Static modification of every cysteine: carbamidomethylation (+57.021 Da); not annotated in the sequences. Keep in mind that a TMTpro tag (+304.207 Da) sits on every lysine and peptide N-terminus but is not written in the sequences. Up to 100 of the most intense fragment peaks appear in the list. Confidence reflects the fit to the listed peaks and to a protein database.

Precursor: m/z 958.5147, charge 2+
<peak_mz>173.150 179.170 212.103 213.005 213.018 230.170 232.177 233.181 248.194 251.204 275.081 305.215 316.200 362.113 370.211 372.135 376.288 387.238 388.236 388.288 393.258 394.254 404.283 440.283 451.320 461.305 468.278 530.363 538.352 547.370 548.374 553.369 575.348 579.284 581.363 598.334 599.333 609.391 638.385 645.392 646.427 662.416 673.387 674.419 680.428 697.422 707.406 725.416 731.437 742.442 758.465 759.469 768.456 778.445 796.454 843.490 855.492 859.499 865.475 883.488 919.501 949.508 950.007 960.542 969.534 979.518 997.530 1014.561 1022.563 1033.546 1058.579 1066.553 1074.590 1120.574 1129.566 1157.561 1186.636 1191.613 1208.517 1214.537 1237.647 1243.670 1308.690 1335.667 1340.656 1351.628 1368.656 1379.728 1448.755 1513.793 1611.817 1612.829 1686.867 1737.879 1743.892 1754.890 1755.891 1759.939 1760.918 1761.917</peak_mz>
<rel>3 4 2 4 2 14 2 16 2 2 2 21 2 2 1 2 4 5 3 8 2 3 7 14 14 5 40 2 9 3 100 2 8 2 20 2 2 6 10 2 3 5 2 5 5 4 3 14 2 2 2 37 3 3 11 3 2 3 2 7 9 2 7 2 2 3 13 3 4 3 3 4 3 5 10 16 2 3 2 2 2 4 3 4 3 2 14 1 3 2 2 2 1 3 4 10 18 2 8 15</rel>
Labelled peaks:
- y1 +K, 451.320
- y2 +P, 548.374
- y3 +N, 662.416
- y4 +P, 759.469
- y5 +C, 919.501
- y6 +N, 1033.546
- y7 +S, 1120.574
- y8 +A, 1191.613
- y10 +GS, 1335.667
- y11 +L, 1448.755
- b1 +Y, 468.278
- b2 +L, 581.363
- b3 +G, 638.385
- b4 +S, 725.416
- b5 +A, 796.454
- b6 +S, 883.488
- b7 +N, 997.530
- b8 +C, 1157.561
- b10 +PN, 1368.656
- y2-H2O, 530.363
- y3-NH3, 645.392
- y4-NH3, 742.442
- b4-H2O, 707.406
- b5-H2O, 778.445
- b6-H2O, 865.475
- b7-H2O, 979.518
- b10-NH3, 1351.628
- a1, 440.283
- a2, 553.369
- a4, 697.422
- a5, 768.456
- a6, 855.492
- a7, 969.534
- a8, 1129.566
- a10, 1340.656
- precursor-H2O^2, 949.508
- precursor-NH3^2, 950.007
- internal-PN, 212.103
- internal-NC, 275.081
- internal-SNC, 362.113
- internal-NCP, 372.135
- whole tag, 305.215
Sequences that fit:
- YLGSASNCPNPK, probability 99%
Theoretical neutral mass: 1915.0119 Da
Mass error: +1.5 ppm
Intensity explained: 63%
Taxon: Homo sapiens
Precursor neutral mass: 1915.015 Da

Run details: The biological material was derived from Homo sapiens. Experimental condition: material: cells; health: childhood B cell precursor acute lymphoblastic leukemia; extract: soluble protein after heat treatment; fraction: 56. Protease used: trypsin. Mass spectrometer Q Exactive HF, fragmentation HCD.